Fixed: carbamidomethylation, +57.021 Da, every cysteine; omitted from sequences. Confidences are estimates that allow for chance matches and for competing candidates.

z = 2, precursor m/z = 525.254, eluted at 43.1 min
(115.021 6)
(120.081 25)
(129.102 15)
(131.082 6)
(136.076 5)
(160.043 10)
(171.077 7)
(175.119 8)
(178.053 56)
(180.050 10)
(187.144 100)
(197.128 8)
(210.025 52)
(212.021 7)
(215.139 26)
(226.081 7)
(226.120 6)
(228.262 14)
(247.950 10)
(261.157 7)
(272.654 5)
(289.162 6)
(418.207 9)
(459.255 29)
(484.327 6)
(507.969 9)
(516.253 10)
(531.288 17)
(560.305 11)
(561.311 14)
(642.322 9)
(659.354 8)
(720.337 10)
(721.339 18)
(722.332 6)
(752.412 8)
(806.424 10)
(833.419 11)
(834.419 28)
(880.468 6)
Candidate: QDFQLENR (almost certain, 99%)
Bonds covered: 6 of 7 | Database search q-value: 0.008 | Residues the ladder does not order: Q1-D2
What each peak is:
120.081,F immonium
531.288,y(4)
516.253,p-H2O²⁺
806.424,y(6)
418.207,y(3)
642.322,y(5)-NH3
175.119,y(1)
659.354,y(5)
226.081,b(2)-H2O
289.162,y(2)

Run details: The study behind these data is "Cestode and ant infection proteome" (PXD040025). The sample was prepared from Temnothorax nylanderi. The proteins underwent trypsin digestion. MS/MS on Q Exactive HF, fragmentation by HCD.